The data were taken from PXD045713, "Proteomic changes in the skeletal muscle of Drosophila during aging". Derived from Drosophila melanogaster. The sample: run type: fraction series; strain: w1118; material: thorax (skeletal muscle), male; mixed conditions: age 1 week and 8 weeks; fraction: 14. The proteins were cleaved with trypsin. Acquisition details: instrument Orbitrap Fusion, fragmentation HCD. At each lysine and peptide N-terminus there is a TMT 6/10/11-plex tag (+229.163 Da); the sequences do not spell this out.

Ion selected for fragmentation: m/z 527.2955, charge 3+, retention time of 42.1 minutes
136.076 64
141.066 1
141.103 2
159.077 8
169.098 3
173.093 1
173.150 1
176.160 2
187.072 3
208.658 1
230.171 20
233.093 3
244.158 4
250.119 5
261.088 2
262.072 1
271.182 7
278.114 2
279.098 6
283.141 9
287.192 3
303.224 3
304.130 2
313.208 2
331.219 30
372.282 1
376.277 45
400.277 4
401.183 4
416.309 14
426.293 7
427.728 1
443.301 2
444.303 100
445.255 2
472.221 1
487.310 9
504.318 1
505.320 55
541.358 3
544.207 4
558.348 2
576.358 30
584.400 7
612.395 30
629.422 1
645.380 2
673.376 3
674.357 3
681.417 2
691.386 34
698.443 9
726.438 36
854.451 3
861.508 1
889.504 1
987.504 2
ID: TIPANYDAEK
Estimated probability: 99%
Competing matches: nothing close
PTMs: only the fixed ones
Calculated mass: 1578.8659 Da
Precursor mass error: -0.8 ppm
Taxon: Drosophila melanogaster
Order not shown by the fragments: none
Identified fragments: immonium Y 136.076, int. PA-CO 141.103, int. DA-CO 159.077, int. PA 169.098, int. DA 187.072, intact tag 230.171, y2-H2O++ 244.158, int. NY-CO 250.119, int. NY 278.114, int. YD 279.098, int. PAN 283.141, a1 303.224, b1 331.219, y1 376.277, a2 416.309, b2-H2O 426.293, y5++ 427.728, b2 444.303, y2-H2O 487.310, y2 505.320, b3 541.358, y3-H2O 558.348, y3 576.358, a4 584.400, b4 612.395, y4-H2O 673.376, y4-NH3 674.357, y4 691.386, a5 698.443, b5 726.438, y5 854.451, a6 861.508, b6 889.504, b7-NH3 987.504